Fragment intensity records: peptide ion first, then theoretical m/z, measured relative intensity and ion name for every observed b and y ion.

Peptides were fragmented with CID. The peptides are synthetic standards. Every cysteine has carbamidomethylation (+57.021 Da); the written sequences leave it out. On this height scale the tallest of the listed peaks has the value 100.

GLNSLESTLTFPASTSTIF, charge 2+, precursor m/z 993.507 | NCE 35
1707.844 / 5% b17
1701.858 / 1% y16
1606.796 / 6% b16
1519.764 / 13% b15
1501.742 / 11% y14
1418.716 / 6% b14
1372.699 / 10% y13
1331.684 / 17% b13
1285.667 / 6% y12
1184.620 / 4% y11
1163.594 / 67% b11
1071.536 / 9% y10
1016.526 / 34% b10
970.488 / 32% y9
915.478 / 21% b9
823.420 / 100% y8
802.394 / 13% b8
701.346 / 7% b7
655.330 / 8% y6
614.314 / 11% b6
568.298 / 3% y5
485.272 / 7% b5
467.250 / 2% y4
380.218 / 3% y3
372.188 / 1% b4
285.156 / 1% b3

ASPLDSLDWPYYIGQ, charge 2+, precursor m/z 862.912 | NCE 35
1578.747 / 15% b14
1566.747 / 1% y13
1521.726 / 7% b13
1469.695 / 1% y12
1408.642 / 5% b12
1356.611 / 2% y11
1245.579 / 4% b11
1241.584 / 3% y10
1154.552 / 6% y9
1082.515 / 4% b10
1041.468 / 11% y8
985.463 / 85% b9
926.441 / 14% y7
799.383 / 39% b8
740.361 / 100% y6
684.356 / 11% b7
643.309 / 6% y5
571.272 / 4% b6
484.240 / 2% b5
480.245 / 5% y4
369.213 / 1% b4
317.182 / 2% y3
256.129 / 1% b3

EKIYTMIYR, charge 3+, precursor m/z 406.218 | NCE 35
879.464 / 1% b7
846.418 / 1% y6
766.380 / 4% b6
683.354 / 3% y5
635.340 / 5% b5
582.307 / 23% y4
544.302 / 1% y8++
534.292 / 3% b4
521.768 / 2% b8++
480.255 / 2% y7++
451.266 / 100% y3
440.236 / 7% b7++
423.713 / 2% y6++
383.694 / 12% b6++
371.229 / 3% b3
342.181 / 10% y5++
338.182 / 71% y2
318.174 / 3% b5++
291.657 / 26% y4++
267.650 / 1% b4++
258.145 / 1% b2
226.137 / 26% y3++
186.118 / 1% b3++
175.119 / 4% y1
169.595 / 2% y2++
129.576 / 3% b2++

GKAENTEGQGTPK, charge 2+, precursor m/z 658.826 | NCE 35
1131.528 / 71% y11
1073.486 / 100% b11
1060.491 / 39% y10
972.438 / 9% b10
931.448 / 99% y9
915.417 / 3% b9
817.405 / 52% y8
787.358 / 16% b8
730.337 / 30% b7
716.357 / 34% y7
601.294 / 24% b6
587.315 / 62% y6
585.773 / 10% b12++
566.267 / 12% y11++
537.247 / 15% b11++
530.293 / 12% y5
500.246 / 26% b5
486.723 / 10% b10++
409.206 / 28% y8++
402.235 / 7% y4
394.183 / 4% b8++
386.203 / 21% b4
301.151 / 5% b6++
257.161 / 32% b3
244.166 / 75% y2
186.124 / 12% b2